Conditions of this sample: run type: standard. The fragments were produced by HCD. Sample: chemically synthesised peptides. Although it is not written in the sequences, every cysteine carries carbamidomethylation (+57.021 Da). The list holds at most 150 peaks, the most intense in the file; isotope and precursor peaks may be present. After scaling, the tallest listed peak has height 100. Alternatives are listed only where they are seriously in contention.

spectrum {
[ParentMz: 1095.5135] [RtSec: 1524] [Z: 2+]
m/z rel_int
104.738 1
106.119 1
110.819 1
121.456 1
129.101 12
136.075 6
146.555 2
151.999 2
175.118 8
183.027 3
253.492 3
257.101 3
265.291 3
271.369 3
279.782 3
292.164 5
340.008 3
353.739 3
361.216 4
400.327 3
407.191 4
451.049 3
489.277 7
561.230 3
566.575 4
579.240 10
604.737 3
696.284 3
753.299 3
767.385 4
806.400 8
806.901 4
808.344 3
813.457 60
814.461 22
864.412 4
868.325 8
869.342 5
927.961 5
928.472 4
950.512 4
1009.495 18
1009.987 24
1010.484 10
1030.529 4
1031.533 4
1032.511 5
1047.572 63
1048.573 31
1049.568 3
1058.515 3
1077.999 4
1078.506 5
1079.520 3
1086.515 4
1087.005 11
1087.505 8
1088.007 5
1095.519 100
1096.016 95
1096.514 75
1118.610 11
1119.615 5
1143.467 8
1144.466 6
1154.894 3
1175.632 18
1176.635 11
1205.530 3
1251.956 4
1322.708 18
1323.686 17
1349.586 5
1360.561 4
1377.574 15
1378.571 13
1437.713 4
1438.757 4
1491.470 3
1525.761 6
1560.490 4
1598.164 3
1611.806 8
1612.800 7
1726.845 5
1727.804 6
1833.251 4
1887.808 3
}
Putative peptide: GDYKDSSDFGAPHPQVQSVR
Confidence: 99%
Elemental formula: C94H140N28O33 | Theoretical neutral mass: 2189.0138 Da | Mass error: -0.6 ppm | Cleavages seen: 14 of 19 | Precursor neutral mass: 2189.012 Da
Annotation: 175.118 is y1; 361.216 is y3; 489.277 is y4; 813.457 is y7; 950.512 is y8; 1047.572 is y9; 1118.610 is y10; 1175.632 is y11; 1322.708 is y12; 1437.713 is y13; 1611.806 is y15; 806.400 is y15++; 1726.845 is y16; 927.961 is y17++; 1009.495 is y18++; 579.240 is b5; 753.299 is b7; 868.325 is b8; 1143.467 is b11; 1377.574 is b13; 1030.529 is y9-NH3; 561.230 is b5-H2O; 1360.561 is b13-NH3; 1349.586 is a13; 1086.515 is parent-H2O++; 1087.005 is parent-NH3++; 1095.519 is parent++; 292.164 is int YK; 407.191 is int DYK; 136.075 is Imm-Y; 806.901 is y15++ iso1; 814.461 is y7 iso1; 1031.533 is y9-NH3 iso1; 1048.573 is y9 iso1; 1049.568 is y9 iso2; 1087.505 is parent-NH3++ iso1; 1088.007 is parent-NH3++ iso2; 1096.016 is parent++ iso1; 1096.514 is parent++ iso2; 1119.615 is y10 iso1; 1144.466 is b11 iso1; 1176.635 is y11 iso1; 1378.571 is b13 iso1; 1612.800 is y15 iso1